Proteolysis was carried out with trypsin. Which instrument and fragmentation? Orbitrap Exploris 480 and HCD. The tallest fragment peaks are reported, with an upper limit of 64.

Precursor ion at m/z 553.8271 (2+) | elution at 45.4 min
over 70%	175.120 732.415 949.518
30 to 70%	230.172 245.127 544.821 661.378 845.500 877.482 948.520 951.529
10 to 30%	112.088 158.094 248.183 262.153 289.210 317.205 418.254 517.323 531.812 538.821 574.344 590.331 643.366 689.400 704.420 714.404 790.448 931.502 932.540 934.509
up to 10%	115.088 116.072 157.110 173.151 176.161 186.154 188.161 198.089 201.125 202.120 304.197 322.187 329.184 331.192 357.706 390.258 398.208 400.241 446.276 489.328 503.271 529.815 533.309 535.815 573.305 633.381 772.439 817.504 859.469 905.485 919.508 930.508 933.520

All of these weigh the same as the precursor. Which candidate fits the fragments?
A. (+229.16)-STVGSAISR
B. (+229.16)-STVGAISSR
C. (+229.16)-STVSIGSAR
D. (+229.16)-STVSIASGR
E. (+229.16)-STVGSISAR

Pick A, (+229.16)-STVGSAISR.

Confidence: firm, 99%
Peaks accounted for:
- b6, 732.415
- y1, 175.120
- cleaved tag, 230.172
- precursor-H2O²⁺, 544.821
- b5, 661.378
- y2-NH3, 245.127
- b7, 845.500
- y8, 790.448
- b1, 317.205
- y6, 590.331
- y1-NH3, 158.094
- a6, 704.420
- b2, 418.254
- y7, 689.400
- b3, 517.323
- b4, 574.344
- b5-H2O, 643.366
- b6-H2O, 714.404
- R-NH3 immonium, 112.088
- b8, 932.540
- a1, 289.210
- y2, 262.153
- a5, 633.381
- a2, 390.258
- a7, 817.504
- a3, 489.328
- y5, 533.309
- y4, 446.276
- TV internal, 201.125
- y8-H2O, 772.439
- y6-NH3, 573.305
- GSAI internal, 329.184
- y1-H2O, 157.110
- b2-H2O, 400.241